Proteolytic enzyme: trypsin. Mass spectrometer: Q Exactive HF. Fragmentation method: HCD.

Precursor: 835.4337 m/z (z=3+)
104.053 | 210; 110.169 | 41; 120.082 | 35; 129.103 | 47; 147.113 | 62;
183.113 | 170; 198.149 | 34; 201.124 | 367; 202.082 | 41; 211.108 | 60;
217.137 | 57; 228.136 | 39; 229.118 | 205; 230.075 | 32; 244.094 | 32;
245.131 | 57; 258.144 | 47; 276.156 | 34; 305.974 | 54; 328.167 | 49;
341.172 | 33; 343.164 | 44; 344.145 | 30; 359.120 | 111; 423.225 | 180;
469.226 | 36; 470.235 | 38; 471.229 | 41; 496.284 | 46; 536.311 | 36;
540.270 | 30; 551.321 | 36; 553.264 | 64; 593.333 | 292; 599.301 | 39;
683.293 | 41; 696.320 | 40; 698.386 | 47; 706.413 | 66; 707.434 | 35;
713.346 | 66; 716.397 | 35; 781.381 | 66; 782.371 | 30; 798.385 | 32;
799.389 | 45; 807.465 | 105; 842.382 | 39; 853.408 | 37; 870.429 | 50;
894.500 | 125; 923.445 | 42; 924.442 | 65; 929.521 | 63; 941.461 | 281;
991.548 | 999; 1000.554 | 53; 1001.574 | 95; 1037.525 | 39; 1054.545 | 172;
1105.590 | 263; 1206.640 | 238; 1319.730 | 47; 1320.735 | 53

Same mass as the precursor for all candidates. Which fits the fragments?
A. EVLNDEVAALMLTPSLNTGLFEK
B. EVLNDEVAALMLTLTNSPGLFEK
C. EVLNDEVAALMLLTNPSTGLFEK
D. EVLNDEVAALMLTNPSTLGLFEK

D
b and y ions matched to peaks: 13 for A, 13 for B, 12 for C and 18 for D.

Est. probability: 0.99
Peak annotations: y9 = 991.548; a2 = 201.124; y5 = 593.333; b9 = 941.461; y10 = 1105.590; y11 = 1206.640; Imm-M = 104.053; b2 = 229.118; y3 = 423.225; b10 = 1054.545; y8 = 894.500; int. NDE = 359.120; y7 = 807.465; y6 = 706.413; b7-H2O = 781.381; b9-NH3 = 924.442; b5-H2O = 553.264; y1 = 147.113; b2-H2O = 211.108; int. LM-CO = 217.137; int. LM = 245.131; y12 M+1 = 1320.735; b8 = 870.429; y1-H2O = 129.103; y2-H2O = 258.144; y12 = 1319.730; y9++ = 496.284; b7 = 799.389; int. LND = 343.164; b9-H2O = 923.445; b6-NH3 = 683.293; b10-NH3 = 1037.525; int. LN = 228.136; b8-NH3 = 853.408; y4 = 536.311; Imm-F = 120.082; y2 = 276.156; b7-NH3 = 782.371; int. DEV = 344.145